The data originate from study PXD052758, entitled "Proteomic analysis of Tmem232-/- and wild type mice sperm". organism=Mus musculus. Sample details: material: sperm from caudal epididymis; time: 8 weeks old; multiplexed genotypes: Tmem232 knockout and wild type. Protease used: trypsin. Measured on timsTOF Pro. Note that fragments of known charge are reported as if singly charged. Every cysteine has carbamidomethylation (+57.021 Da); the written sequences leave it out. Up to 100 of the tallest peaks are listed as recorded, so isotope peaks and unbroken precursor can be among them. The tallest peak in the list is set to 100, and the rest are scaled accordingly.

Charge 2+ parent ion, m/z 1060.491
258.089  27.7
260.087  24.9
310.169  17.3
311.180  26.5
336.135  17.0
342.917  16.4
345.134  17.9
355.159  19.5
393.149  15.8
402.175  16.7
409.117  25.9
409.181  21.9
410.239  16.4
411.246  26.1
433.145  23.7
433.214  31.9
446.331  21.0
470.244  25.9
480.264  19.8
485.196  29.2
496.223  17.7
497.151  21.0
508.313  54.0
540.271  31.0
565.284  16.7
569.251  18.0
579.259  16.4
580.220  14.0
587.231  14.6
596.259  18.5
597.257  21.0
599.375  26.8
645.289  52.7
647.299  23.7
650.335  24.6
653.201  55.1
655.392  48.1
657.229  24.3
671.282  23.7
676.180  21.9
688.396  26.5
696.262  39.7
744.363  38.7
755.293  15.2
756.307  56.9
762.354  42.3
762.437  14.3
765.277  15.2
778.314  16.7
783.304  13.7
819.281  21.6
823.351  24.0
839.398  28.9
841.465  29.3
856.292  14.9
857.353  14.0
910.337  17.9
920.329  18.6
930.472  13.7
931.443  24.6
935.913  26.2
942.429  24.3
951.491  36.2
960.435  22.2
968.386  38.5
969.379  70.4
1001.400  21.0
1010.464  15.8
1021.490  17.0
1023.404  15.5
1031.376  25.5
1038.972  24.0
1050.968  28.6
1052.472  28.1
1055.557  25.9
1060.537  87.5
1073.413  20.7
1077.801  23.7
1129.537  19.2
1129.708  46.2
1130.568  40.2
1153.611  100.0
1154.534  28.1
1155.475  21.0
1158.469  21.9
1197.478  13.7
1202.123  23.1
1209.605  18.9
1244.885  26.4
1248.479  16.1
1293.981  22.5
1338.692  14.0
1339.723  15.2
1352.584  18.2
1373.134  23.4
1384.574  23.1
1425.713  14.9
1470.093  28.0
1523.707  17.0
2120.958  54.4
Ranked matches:
1. LSCYGDSGQPVDWFVVYK, 0.75
2. other, 0.25
Precursor neutral mass: 2118.967 Da
Identified fragments: 508.313 y4 | 655.392 y5 | 696.262 b6 | 968.386 b9 | 841.465 y6 | 1055.557 y8 | 960.435 y16 2+ | 765.277 b7-H2O | 783.304 b7